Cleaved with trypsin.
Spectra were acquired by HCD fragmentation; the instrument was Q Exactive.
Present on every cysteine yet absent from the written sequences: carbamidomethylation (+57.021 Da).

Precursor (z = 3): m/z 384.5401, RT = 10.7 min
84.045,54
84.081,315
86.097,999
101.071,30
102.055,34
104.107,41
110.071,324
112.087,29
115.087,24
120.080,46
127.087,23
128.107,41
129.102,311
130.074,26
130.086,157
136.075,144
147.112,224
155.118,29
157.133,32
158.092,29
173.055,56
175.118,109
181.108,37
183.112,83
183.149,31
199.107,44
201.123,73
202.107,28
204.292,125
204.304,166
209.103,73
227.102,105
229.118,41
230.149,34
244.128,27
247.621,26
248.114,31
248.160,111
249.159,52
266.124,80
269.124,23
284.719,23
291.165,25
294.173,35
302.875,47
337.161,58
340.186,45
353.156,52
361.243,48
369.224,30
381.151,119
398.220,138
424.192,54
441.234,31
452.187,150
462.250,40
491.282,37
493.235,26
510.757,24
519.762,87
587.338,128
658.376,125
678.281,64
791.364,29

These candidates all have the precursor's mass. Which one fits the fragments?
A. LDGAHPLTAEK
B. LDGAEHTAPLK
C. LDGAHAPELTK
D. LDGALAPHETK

LDGAHAPELTK, listed as C.

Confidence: 0.99
Assignments: 84.05 [imm(E-H2O)]; 84.08 [imm(K-NH3)]; 86.10 [imm(L/I)]; 102.06 [imm(E)]; 110.07 [imm(H)]; 129.10 [y1-H2O]; 130.09 [y1-NH3]; 147.11 [y1]; 173.06 [internal-DG]; 181.11 [internal-AH-CO]; 199.11 [internal-PE-CO]; 201.12 [a2]; 209.10 [internal-AH]; 227.10 [internal-PE]; 229.12 [b2]; 230.15 [y2-H2O]; 247.62 [b5++]; 248.16 [y2]; 266.12 [internal-GAH]; 294.17 [y5++]; 337.16 [internal-GAHA]; 340.19 [internal-PEL]; 361.24 [y3]; 381.15 [internal-DGAH]; 398.22 [y7++]; 441.23 [internal-PELT]; 462.25 [y9++]; 510.76 [y10-H2O++]; 519.76 [y10++]; 587.34 [y5]; 658.38 [y6]; 791.36 [b8]